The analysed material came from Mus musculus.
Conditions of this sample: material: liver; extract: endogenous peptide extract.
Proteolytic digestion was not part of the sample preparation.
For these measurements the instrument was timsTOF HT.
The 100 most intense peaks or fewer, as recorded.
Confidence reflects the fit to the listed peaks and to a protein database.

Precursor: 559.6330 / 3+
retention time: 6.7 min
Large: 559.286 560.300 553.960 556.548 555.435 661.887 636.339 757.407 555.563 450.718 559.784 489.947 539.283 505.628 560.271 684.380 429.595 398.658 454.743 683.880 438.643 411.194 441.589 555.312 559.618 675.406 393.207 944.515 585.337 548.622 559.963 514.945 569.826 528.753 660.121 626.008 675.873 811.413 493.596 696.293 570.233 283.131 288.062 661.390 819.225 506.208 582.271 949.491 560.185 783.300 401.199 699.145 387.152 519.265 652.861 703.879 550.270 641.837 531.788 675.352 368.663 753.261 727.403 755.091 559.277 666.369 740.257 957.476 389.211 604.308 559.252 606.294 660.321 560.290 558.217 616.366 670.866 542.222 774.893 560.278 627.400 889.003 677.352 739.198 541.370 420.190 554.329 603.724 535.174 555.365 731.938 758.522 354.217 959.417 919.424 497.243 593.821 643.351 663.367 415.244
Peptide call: KYNAEKPKNAIHTY (prob. 0.90)
Modified residues: none
Chemical formula: C76H117N21O22
Mass error: +5.3 ppm
Share of listed intensity explained: 8%
Cleavages seen: 6 of 13
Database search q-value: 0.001
Protein match: Catalase (Cat, P24270)
Taxon: Mus musculus
Precursor neutral mass: 1675.877 Da
Interpreted peaks: 553.960 [precursor-17(3+)], 636.339 [y11(2+)], 283.131 [y2], 604.308 [y5], 606.294 [b5], 774.893 [y13(2+)], 420.190 [y3]